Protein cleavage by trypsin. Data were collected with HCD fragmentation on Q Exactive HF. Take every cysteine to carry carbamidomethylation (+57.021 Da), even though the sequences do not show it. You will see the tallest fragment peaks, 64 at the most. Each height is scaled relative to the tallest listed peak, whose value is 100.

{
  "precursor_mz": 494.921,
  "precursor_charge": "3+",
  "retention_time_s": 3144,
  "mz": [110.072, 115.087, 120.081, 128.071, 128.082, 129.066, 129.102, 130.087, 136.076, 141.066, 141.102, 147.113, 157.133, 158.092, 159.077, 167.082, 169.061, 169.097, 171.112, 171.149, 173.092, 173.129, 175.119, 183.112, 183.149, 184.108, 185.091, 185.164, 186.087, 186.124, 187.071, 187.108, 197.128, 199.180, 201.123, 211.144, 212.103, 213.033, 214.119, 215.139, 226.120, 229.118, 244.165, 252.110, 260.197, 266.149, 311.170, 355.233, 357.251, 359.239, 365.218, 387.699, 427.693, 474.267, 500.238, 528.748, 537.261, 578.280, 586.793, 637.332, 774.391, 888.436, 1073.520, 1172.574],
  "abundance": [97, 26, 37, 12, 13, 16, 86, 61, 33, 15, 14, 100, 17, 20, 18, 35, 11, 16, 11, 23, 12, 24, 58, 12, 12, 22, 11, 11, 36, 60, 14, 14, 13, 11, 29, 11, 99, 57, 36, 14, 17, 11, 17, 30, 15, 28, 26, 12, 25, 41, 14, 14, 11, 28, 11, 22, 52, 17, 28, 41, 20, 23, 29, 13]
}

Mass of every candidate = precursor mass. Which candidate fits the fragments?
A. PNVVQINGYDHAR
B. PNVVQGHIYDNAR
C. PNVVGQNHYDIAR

PNVVGQNHYDIAR, choice C. b and y ions matched: 7 for A, 8 for B and 13 for C.

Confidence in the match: secure, 99%
Peak assignments: {"110.072": "immonium H", "136.076": "immonium Y", "158.092": "y1-NH3", "175.119": "y1", "184.108": "a2", "212.103": "b2", "311.170": "b3", "359.239": "y3", "387.699": "y6^2+", "474.267": "y4", "500.238": "y8-NH3^2+", "528.748": "y9-NH3^2+", "537.261": "y9^2+", "578.280": "y10-NH3^2+", "586.793": "y10^2+", "637.332": "y5", "774.391": "y6", "888.436": "y7", "1073.520": "y9", "1172.574": "y10"}